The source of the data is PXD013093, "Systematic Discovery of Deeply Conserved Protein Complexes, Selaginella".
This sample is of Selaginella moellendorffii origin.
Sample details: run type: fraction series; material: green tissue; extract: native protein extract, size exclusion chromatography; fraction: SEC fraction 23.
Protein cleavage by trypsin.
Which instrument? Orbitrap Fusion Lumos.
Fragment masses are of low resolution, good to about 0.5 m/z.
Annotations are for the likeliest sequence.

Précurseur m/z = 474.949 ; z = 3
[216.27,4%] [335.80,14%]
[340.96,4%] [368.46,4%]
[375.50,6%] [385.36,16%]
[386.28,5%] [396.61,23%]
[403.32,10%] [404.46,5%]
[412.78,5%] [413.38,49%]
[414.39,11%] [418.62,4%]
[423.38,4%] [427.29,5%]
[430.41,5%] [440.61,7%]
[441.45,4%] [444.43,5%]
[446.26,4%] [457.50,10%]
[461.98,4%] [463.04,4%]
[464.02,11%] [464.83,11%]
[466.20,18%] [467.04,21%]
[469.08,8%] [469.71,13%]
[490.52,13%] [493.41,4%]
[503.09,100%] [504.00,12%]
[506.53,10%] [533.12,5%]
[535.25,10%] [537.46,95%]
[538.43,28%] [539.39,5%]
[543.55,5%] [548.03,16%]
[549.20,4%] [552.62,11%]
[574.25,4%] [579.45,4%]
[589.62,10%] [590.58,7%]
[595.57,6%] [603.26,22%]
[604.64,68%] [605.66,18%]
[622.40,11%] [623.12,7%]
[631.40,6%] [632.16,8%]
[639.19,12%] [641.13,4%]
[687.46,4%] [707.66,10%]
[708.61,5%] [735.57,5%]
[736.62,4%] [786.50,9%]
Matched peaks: 216.27: b2, 430.41: y4, 461.98: y8^2, 490.52: y9^2, 548.03: y10^2, 589.62: b11^2, 604.64: y11^2, 639.19: b12^2
Potential peptides:
#1 SKLDGIEHIAIVK - firm, 99%
Mods: none
Elemental formula: C64H111N17O19
Measured neutral mass: 1421.825 Da